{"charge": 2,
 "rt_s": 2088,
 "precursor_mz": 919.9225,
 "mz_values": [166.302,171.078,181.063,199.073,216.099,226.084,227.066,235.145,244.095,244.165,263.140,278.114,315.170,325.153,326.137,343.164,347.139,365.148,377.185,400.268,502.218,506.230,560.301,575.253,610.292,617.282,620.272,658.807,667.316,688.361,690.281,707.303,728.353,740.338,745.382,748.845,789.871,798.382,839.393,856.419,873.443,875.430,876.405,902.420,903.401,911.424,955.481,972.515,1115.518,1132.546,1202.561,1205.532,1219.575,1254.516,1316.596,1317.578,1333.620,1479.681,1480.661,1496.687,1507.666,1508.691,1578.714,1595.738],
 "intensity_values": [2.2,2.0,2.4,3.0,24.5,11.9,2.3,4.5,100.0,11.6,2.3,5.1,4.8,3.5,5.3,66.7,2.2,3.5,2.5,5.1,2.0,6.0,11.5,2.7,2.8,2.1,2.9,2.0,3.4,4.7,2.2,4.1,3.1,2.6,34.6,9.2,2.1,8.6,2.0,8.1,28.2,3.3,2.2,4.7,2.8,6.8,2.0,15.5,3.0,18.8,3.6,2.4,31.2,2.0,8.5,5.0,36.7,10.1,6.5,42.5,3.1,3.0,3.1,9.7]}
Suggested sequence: NEVYNSC[+57.0215]VQGQC[+57.0215]RPK [near certain]
Modifications: carbamidomethylation on C7 and carbamidomethylation on C12; Theoretical neutral mass: 1837.8200 Da; Error: +5.7 ppm; Matched intensity: 87%; Backbone bonds with an ion: 12 of 14; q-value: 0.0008; From protein: Zonadhesin-like (A0A8R2R4Q9); Protein's organism: Bombyx mori; Order taken from the database: N1-E2, P14-K15
Fragment matches:
ion	m/z
a2	216.099
b2-H2O	226.084
b2-NH3	227.066
VY-CO internal	235.145
b2	244.095
y2	244.165
VY internal	263.140
YN internal	278.114
a3	315.170
b3-H2O	325.153
b3-NH3	326.137
b3	343.164
SC[+57.0215]V internal	347.139
YNS internal	365.148
VYN internal	377.185
y3	400.268
b4	506.230
y4	560.301
y10(2+)	610.292
b5	620.272
y11(2+)	667.316
y5	688.361
b6-NH3	690.281
b6	707.303
y6-NH3	728.353
y12-NH3(2+)	740.338
y6	745.382
y12(2+)	748.845
y13-NH3(2+)	789.871
y13(2+)	798.382
y7-NH3	856.419
y7	873.443
y8-NH3	955.481
y8	972.515
y9-NH3	1115.518
y9	1132.546
y10	1219.575
y11-NH3	1316.596
y11	1333.620
y12	1496.687
y13-NH3	1578.714

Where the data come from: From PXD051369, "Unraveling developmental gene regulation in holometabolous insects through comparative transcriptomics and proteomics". The sample was prepared from Bombyx mori. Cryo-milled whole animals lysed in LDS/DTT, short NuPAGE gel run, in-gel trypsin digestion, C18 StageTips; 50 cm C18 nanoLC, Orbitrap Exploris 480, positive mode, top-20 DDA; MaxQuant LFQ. Sample conditions: material: whole animal; time: egg, freshly laid (white); stage: egg. Cleaved with trypsin. Mass spectrometer Orbitrap Exploris 480, fragmentation HCD.